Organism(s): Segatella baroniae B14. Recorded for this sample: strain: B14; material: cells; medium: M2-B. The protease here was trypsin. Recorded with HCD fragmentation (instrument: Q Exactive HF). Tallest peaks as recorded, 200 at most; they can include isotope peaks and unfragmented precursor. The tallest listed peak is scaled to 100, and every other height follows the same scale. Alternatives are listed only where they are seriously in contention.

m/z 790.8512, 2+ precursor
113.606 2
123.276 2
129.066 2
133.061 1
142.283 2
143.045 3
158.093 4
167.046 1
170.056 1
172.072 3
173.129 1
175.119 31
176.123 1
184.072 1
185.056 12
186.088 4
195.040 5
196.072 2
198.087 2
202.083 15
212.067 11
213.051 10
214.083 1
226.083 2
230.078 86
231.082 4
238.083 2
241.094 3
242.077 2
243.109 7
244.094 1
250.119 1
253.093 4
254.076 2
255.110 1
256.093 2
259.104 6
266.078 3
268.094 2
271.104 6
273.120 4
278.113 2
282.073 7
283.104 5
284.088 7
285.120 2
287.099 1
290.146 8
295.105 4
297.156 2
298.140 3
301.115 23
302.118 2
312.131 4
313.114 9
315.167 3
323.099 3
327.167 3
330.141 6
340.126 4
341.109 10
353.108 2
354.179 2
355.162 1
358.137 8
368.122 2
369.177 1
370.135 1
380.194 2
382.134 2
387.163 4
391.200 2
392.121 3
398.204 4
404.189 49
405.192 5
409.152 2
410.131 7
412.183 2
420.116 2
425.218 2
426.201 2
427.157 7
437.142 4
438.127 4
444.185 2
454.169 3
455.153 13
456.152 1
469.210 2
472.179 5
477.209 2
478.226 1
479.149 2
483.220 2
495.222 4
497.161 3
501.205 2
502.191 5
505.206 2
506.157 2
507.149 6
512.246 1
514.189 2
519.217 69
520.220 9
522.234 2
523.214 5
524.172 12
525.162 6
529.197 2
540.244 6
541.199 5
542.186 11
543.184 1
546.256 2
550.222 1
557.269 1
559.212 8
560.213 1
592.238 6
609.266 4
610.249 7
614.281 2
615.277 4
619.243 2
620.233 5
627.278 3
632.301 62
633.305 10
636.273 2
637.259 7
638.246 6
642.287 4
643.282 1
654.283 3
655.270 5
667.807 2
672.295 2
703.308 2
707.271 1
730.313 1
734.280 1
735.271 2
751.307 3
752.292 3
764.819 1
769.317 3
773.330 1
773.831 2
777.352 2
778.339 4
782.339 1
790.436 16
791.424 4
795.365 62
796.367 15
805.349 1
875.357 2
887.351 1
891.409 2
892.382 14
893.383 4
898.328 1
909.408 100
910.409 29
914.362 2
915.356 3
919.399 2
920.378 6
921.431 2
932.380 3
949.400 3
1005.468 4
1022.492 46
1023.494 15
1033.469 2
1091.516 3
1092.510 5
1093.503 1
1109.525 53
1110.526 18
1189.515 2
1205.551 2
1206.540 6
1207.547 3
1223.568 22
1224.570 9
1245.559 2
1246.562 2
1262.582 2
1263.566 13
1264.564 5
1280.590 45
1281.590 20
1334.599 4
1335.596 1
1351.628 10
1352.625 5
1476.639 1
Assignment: DNAGNSLNYIDNDR, 0.99
PTMs: none; Elemental formula: C63H97N21O27; Calculated mass: 1579.6863 Da; Bond coverage: 12 of 13; Taxon: Segatella baroniae
Assigned peaks:
129.07,int. AG
158.09,y1-NH3
172.07,int. GN
175.12,y1
176.12,y1 isotope
186.09,int. NA
202.08,a2
212.07,b2-H2O
213.05,b2-NH3
230.08,b2
231.08,b2 isotope
241.09,int. GNS-H2O
243.11,int. NAG
250.12,int. NY-CO
259.10,int. GNS
273.12,a3
278.11,int. NY
283.10,b3-H2O
284.09,b3-NH3
290.15,y2
297.16,int. NSL-H2O
301.12,b3
302.12,b3 isotope
315.17,int. NSL
330.14,a4
340.13,b4-H2O
341.11,b4-NH3
358.14,b4
387.16,y3-NH3
391.20,int. LNY
404.19,y3
405.19,y3 isotope
444.19,a5
454.17,b5-H2O
455.15,b5-NH3
456.15,b5-NH3 isotope
472.18,b5
501.21,y4-H2O
502.19,y4-NH3
519.22,y4
520.22,y4 isotope
541.20,b6-H2O
542.19,b6-NH3
543.18,b6-NH3 isotope
546.26,y9-H2O 2+
559.21,b6
560.21,b6 isotope
615.28,y5-NH3
632.30,y5
633.31,y5 isotope
654.28,b7-H2O
655.27,b7-NH3
667.81,y12-NH3 2+
672.30,b7
769.32,b8-NH3
777.35,y6-H2O
778.34,y6-NH3
782.34,parent-NH3 2+
795.37,y6
796.37,y6 isotope
892.38,y7-NH3
893.38,y7-NH3 isotope
909.41,y7
910.41,y7 isotope
932.38,b9-NH3
949.40,b9
1005.47,y8-NH3
1022.49,y8
1023.49,y8 isotope
1091.52,y9-H2O
1109.53,y9
1110.53,y9 isotope
1205.55,y10-H2O
1206.54,y10-NH3
1207.55,y10-NH3 isotope
1223.57,y10
1224.57,y10 isotope
1262.58,y11-H2O
1263.57,y11-NH3
1264.56,y11-NH3 isotope
1280.59,y11
1281.59,y11 isotope
1334.60,y12-NH3
1335.60,y12-NH3 isotope
1351.63,y12
1352.63,y12 isotope